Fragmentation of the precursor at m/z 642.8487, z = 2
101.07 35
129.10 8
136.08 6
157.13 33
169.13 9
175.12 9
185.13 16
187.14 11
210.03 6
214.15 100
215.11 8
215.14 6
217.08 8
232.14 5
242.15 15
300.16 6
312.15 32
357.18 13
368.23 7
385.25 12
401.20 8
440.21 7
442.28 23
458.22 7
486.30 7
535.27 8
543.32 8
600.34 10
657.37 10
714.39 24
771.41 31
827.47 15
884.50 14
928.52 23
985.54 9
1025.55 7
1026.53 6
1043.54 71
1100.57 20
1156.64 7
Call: [Carbamidomethyl]-ALDTLNNTPIR 0.70 / something unlisted 0.30
Precursor neutral mass: 1283.683 Da
Annotated peaks: {"101.07": "a1+", "175.12": "y1+", "187.14": "internal-TL-CO", "214.15": "a2+", "215.14": "internal-TL", "217.08": "internal-DT", "242.15": "b2+", "357.18": "b3+", "368.23": "y3-NH3+", "385.25": "y3+", "440.21": "b4-H2O+", "458.22": "b4+", "486.30": "y4+", "600.34": "y5+", "714.39": "y6+", "827.47": "y7+", "928.52": "y8+", "1026.53": "y9-NH3+", "1043.54": "y9+", "1156.64": "y10+"}

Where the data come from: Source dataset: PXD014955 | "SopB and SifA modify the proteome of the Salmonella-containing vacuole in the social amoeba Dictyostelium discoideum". The study covers Dictyostelium discoideum and Salmonella enterica subsp. enterica serovar Typhimurium str. 14028S. Recorded for this sample: fraction: gel slice 4. Proteins were digested with trypsin. Peptides were fragmented with HCD and the spectra were recorded on Q Exactive.